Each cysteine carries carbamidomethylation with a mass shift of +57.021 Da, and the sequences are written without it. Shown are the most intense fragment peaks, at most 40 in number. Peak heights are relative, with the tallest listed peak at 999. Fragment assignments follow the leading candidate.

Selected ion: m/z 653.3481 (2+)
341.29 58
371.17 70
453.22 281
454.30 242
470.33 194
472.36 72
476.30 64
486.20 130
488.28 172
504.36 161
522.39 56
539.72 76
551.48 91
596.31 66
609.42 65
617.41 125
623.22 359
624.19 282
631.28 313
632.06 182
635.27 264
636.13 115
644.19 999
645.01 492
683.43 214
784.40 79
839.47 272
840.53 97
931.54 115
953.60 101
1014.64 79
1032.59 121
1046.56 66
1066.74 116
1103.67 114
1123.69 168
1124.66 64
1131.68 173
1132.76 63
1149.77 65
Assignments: 504.36 -> y4-H2O; 522.39 -> y4; 644.19 -> prec-H2O++; 683.43 -> b7; 784.40 -> b8; 839.47 -> y7; 840.53 -> y7 isotope; 931.54 -> b9; 1014.64 -> b10-H2O; 1032.59 -> b10; 1066.74 -> y10; 1103.67 -> a11; 1123.69 -> y11; 1124.66 -> y11 isotope; 1131.68 -> b11; 1132.76 -> b11 isotope
Peptide candidates:
- [+26.0157]-RGGGISETFTVR | 80%
Neutral mass: 1304.682 Da

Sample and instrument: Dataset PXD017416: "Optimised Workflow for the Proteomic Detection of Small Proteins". Source organism: Bacillus subtilis subsp. subtilis str. 168. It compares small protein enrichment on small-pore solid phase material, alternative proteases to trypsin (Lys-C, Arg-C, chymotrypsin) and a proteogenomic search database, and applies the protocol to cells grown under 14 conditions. Recorded for this sample: strain: 168 trp+; material: cells; extract: trypsin digest; method: LTQ Orbitrap Elite, CID. Protease used: trypsin. Fragmentation used: CID. Fragment m/z values are accurate only to about 0.5.